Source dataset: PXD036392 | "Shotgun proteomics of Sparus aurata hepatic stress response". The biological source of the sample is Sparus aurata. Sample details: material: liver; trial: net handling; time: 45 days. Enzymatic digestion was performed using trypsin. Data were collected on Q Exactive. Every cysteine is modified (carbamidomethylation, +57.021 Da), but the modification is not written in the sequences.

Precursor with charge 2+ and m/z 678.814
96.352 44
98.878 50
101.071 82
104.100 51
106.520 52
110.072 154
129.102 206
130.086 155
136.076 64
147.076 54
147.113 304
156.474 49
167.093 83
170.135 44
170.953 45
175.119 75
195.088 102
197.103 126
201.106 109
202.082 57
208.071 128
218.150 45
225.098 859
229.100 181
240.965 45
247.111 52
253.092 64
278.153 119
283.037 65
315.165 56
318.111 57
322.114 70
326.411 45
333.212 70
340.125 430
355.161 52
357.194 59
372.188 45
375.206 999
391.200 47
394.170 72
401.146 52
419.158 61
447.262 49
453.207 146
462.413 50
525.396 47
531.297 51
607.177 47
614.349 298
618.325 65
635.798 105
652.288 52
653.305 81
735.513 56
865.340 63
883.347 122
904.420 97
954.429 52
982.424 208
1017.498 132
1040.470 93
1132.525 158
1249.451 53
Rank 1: SHDLGDNSGVPMK, probability 99%
PTMs: none
Formula: C55H89N17O21S
Calculated monoisotopic mass: 1355.6140 Da
Cleavages seen: 9 of 12
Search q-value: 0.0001
From protein: Solute carrier family 38 member 3 (SLC38A3, A0A671XPA6)
Location: 16-28
Species: Sparus aurata
Measured neutral mass: 1355.613 Da
Residues whose order the peaks leave open: S1-H2, G5-N7
Peak labels: 147.113 = y1+ +K; 278.153 = y2+ +M; 375.206 = y3+ +P; 531.297 = y5+ +GV; 618.325 = y6+ +S; 904.420 = y9+ +GDN; 1017.498 = y10+ +L; 1132.525 = y11+ +D; 225.098 = b2+ +SH; 340.125 = b3+ +D; 453.207 = b4+ +L; 883.347 = b9+; 982.424 = b10+ +V; 129.102 = y1-H2O+; 130.086 = y1-NH3+; 357.194 = y3-H2O+; 322.114 = b3-H2O+; 865.340 = b9-H2O+; 197.103 = a2+; 954.429 = a10+; 201.106 = int PM-CO; 202.082 = int NS; 229.100 = int PM; 253.092 = int HD; 110.072 = immonium H